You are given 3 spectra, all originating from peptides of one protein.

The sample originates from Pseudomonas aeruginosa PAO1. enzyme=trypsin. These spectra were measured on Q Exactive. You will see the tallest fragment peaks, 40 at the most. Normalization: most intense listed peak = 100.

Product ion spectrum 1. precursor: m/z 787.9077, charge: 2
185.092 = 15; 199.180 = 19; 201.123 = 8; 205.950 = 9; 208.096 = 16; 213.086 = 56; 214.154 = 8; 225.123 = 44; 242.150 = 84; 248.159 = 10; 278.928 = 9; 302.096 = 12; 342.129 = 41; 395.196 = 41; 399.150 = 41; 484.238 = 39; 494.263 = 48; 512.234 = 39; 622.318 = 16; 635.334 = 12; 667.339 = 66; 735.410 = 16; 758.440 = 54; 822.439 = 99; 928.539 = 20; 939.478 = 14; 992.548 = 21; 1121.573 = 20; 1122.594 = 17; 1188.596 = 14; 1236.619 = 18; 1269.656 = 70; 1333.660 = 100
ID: LQPDEGISLQVM[Oxidation]TK
Reliability: 99%
Annotation:
ion	m/z
y2	248.159
y3	395.196
y4	494.263
y5	622.318
y6	735.410
y7	822.439
y9	992.548
y10	1121.573
y11	1236.619
y12	1333.660
y12++	667.339
b2	242.150
y7-CH4SO	758.440
y12-CH4SO++	635.334
b2-NH3	225.123
a2	214.154
int. PD-CO	185.092
int. IS	201.123
int. PD	213.086
int. DEG	302.096
int. PDE	342.129
int. PDEG	399.150
int. PDEGI	512.234

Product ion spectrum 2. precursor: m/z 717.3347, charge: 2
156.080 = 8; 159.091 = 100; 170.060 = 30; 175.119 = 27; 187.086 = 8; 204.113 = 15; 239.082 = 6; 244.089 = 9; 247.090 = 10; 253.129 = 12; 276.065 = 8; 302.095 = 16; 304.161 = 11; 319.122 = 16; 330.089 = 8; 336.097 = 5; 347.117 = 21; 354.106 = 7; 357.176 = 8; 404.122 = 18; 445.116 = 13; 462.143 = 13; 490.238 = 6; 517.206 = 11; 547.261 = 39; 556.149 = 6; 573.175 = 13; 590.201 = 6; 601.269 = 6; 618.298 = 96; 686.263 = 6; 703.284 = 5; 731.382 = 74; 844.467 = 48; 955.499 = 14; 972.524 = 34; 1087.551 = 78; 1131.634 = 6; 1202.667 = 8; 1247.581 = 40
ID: WC[Carbamidomethyl]DQLIAGWER
Reliability: 99%
Annotation:
ion	m/z
y1	175.119
y2	304.161
y3	490.238
y4	547.261
y5	618.298
y6	731.382
y7	844.467
y8	972.524
y9	1087.551
y10	1247.581
b2	347.117
b3	462.143
b4	590.201
b5	703.284
y5-NH3	601.269
y8-NH3	955.499
b4-NH3	573.175
b5-NH3	686.263
a2	319.122
int. C[Carbamidomethyl]D	276.065
int. DQL	357.176
int. C[Carbamidomethyl]DQ	404.122
int. C[Carbamidomethyl]DQL	517.206
W immonium	159.091

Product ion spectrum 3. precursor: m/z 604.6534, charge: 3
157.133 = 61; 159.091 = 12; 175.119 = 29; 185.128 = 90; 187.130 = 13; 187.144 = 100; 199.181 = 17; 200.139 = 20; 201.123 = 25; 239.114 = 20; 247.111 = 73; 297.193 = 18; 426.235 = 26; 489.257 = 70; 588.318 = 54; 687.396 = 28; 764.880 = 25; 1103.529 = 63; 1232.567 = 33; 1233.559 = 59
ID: LAVPAKEWDDVVWQR
Reliability: 99%
Annotation:
ion	m/z
y1	175.119
y3	489.257
y5	687.396
y8	1103.529
y9	1232.567
y12++	764.880
b2	185.128
a2	157.133
int. AK	200.139
int. PAK	297.193
int. PAKE	426.235
W immonium	159.091

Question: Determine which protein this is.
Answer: Glucose-6-phosphate 1-dehydrogenase (zwf, O68282).

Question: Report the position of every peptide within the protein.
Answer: LAVPAKEWDDVVWQR (67-81), LQPDEGISLQVMTK (374-387), WCDQLIAGWER (446-456).

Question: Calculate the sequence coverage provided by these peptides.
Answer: Covered: 40 of 489 residues = 8%.